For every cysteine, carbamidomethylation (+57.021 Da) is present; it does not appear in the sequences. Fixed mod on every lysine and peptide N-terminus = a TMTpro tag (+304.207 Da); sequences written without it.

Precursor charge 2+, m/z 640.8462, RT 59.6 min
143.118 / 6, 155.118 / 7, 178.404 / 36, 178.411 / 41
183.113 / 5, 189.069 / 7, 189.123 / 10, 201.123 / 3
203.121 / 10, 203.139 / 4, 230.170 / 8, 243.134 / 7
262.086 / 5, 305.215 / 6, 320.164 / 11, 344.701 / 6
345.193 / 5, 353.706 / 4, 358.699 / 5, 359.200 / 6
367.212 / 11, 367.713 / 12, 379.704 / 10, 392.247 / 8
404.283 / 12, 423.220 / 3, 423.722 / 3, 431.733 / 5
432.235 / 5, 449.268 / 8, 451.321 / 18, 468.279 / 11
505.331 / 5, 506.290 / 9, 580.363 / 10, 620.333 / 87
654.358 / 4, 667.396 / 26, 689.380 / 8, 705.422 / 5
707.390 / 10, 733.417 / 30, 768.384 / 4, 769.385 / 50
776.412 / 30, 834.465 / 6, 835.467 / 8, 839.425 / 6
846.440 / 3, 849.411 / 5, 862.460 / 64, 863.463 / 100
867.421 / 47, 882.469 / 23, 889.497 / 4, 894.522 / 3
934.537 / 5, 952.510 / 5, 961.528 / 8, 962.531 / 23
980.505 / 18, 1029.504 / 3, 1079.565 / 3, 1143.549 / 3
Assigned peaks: {"189.123": "y2 +GL", "320.164": "y3 +M", "392.247": "b1 +S", "449.268": "b2 +G", "506.290": "b3 +G", "620.333": "b4 +N", "733.417": "b5 +L", "862.460": "b6 +E", "961.528": "b7 +V", "705.422": "a5", "834.465": "a6", "305.215": "whole tag"}
Shortlist:
* SGGNLEVMGL (confidence 99%)
PTMs: only the fixed ones; Chemical formula: C48[13C]7H94N12[15N]2O18S; Share of listed intensity explained: 28%; Bond coverage: 8 of 9; Precursor neutral mass: 1279.678 Da; Residues the ladder does not order: G9-L10

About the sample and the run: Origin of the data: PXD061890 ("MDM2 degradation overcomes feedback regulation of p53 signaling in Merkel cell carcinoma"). The sample was obtained from Homo sapiens. Proteins were digested with trypsin. The fragmentation method was HCD, and the measurements were made on Orbitrap Fusion Lumos.